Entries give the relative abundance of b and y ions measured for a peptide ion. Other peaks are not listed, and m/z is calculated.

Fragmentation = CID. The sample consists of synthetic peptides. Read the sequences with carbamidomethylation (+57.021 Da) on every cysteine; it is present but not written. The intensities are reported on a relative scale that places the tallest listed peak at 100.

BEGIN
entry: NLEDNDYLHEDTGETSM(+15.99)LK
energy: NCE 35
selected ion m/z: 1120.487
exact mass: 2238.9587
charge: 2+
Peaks
1883.796: 5 (y16+)
1833.741: 3 (b16+)
1768.769: 5 (y15+)
1746.709: 6 (b15+)
1654.726: 6 (y14+)
1645.661: 22 (b14+)
1539.700: 41 (y13+)
1516.619: 5 (b13+)
1459.597: 13 (b12+)
1376.636: 40 (y12+)
1358.550: 54 (b11+)
1263.552: 100 (y11+)
1243.523: 35 (b10+)
1126.493: 13 (y10+)
1063.465: 21 (y18++)
1047.434: 6 (b18++)
1006.923: 30 (y17++)
997.451: 51 (y9+)
990.892: 2 (b17++)
977.421: 10 (b8+)
942.402: 36 (y16++)
884.888: 59 (y15++)
882.424: 62 (y8+)
873.858: 3 (b15++)
864.337: 11 (b7+)
827.867: 3 (y14++)
781.376: 14 (y7+)
770.353: 10 (y13++)
758.813: 2 (b13++)
724.355: 2 (y6+)
701.274: 14 (b6+)
688.822: 3 (y12++)
632.280: 3 (y11++)
595.312: 19 (y5+)
586.247: 3 (b5+)
494.264: 6 (y4+)
472.204: 3 (b4+)
407.232: 3 (y3+)
357.177: 3 (b3+)
END

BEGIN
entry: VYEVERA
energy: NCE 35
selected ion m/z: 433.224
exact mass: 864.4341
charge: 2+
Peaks
776.394: 2 (b6+)
766.373: 7 (y6+)
620.293: 2 (b5+)
603.310: 100 (y5+)
491.250: 8 (b4+)
474.267: 29 (y4+)
392.182: 17 (b3+)
388.701: 27 (b6++)
383.690: 3 (y6++)
375.199: 19 (y3+)
263.139: 50 (b2+)
246.156: 3 (y2+)
END

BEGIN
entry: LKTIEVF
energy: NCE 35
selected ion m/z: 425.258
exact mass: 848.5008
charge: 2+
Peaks
736.424: 4 (y6+)
684.429: 100 (b6+)
608.329: 20 (y5+)
585.361: 21 (b5+)
507.281: 1 (y4+)
456.318: 19 (b4+)
394.197: 19 (y3+)
368.716: 1 (y6++)
342.718: 11 (b6++)
265.155: 20 (y2+)
242.186: 17 (b2+)
228.663: 3 (b4++)
166.086: 62 (y1+)
END

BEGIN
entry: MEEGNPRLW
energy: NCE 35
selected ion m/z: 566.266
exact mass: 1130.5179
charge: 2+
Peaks
1000.485: 11 (y8+)
927.435: 30 (b8+)
871.442: 100 (y7+)
814.351: 11 (b7+)
742.399: 53 (y6+)
685.378: 17 (y5+)
658.250: 5 (b6+)
571.335: 68 (y4+)
500.746: 9 (y8++)
474.282: 12 (y3+)
464.221: 35 (b8++)
447.154: 6 (b4+)
436.225: 7 (y7++)
407.679: 1 (b7++)
390.133: 30 (b3+)
371.703: 2 (y6++)
343.193: 1 (y5++)
318.181: 11 (y2+)
286.171: 2 (y4++)
261.090: 50 (b2+)
205.097: 15 (y1+)
END

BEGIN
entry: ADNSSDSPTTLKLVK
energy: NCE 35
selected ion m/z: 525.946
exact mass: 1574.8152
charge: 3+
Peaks
752.896: 23 (y14++)
695.383: 100 (y13++)
677.237: 4 (b7+)
638.361: 60 (y12++)
594.845: 85 (y11++)
590.205: 4 (b6+)
551.329: 33 (y10++)
493.816: 15 (y9++)
487.360: 17 (y4+)
475.178: 2 (b5+)
450.300: 8 (y8++)
388.146: 8 (b4+)
301.114: 4 (b3+)
187.071: 15 (b2+)
END

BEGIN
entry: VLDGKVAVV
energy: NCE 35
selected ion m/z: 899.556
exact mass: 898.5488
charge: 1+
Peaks
800.488: 3 (y8+)
782.477: 100 (b8+)
687.404: 2 (y7+)
683.409: 27 (b7+)
612.372: 24 (b6+)
572.377: 5 (y6+)
513.303: 10 (b5+)
385.208: 1 (b4+)
328.187: 1 (b3+)
END

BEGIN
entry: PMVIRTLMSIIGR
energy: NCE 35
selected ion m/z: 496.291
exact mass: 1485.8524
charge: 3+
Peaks
1029.558: 1 (b9+)
942.526: 2 (b8+)
811.486: 4 (b7+)
698.402: 1 (b6+)
695.407: 68 (y12++)
676.381: 10 (y6+)
629.887: 100 (y11++)
597.354: 1 (b5+)
580.353: 24 (y10++)
571.825: 3 (b10++)
545.341: 17 (y5+)
523.811: 6 (y9++)
515.283: 4 (b9++)
471.767: 5 (b8++)
458.309: 8 (y4+)
406.247: 11 (b7++)
349.705: 2 (b6++)
345.224: 10 (y3+)
338.694: 1 (y6++)
328.169: 4 (b3+)
299.181: 2 (b5++)
232.140: 2 (y2+)
229.658: 1 (y4++)
229.101: 11 (b2+)
175.119: 1 (y1+)
END